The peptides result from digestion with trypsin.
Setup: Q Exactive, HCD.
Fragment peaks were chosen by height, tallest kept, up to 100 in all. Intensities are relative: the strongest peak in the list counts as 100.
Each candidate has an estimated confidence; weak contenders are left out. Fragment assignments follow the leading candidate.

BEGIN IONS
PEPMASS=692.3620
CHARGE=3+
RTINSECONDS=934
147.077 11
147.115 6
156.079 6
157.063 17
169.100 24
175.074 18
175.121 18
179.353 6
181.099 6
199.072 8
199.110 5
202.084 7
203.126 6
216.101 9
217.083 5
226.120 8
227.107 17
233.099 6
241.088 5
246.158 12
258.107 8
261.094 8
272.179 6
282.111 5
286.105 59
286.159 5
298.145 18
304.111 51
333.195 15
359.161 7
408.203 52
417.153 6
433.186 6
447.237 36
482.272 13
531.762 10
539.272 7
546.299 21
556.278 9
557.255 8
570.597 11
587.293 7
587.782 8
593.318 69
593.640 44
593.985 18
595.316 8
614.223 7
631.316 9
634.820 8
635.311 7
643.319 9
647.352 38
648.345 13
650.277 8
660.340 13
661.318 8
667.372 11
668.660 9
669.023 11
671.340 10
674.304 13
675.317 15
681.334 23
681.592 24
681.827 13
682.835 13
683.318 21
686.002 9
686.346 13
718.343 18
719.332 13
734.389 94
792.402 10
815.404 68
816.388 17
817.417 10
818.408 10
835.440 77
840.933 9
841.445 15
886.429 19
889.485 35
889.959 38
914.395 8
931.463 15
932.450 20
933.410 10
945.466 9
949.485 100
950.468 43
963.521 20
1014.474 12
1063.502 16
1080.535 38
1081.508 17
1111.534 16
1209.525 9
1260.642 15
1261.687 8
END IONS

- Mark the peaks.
  175.121 -> y(1) +R, 718.343 -> y(6), 815.404 -> y(7) +P, 408.203 -> y(7)(2+), 886.429 -> y(8) +A, 1014.474 -> y(10) +GA, 1111.534 -> y(11) +P, 556.278 -> y(11)(2+), 792.402 -> y(15)(2+), 840.933 -> y(16)(2+) +P, 169.100 -> b(2) +AP, 298.145 -> b(3) +E, 595.316 -> b(12)(2+), 1260.642 -> b(13) +A, 945.466 -> y(18)-NH3(2+), 818.408 -> b(8)-H2O, 686.346 -> precursor-H2O(3+)

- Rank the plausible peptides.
  APEPPKTDKPGAAPPSTEER (prob. 0.99)

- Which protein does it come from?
  Mediator of RNA polymerase II transcription subunit 12 (MED12, Q93074), residues 1763 to 1782.

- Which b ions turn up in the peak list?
  b2, b3, b12 and b13.

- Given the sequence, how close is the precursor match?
  With a calculated m/z of 692.3516, the error comes to +15.0 ppm.

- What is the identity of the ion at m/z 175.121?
  The peak at m/z 175.121 belongs to y(1), i.e. the last residue (R), charge 1+.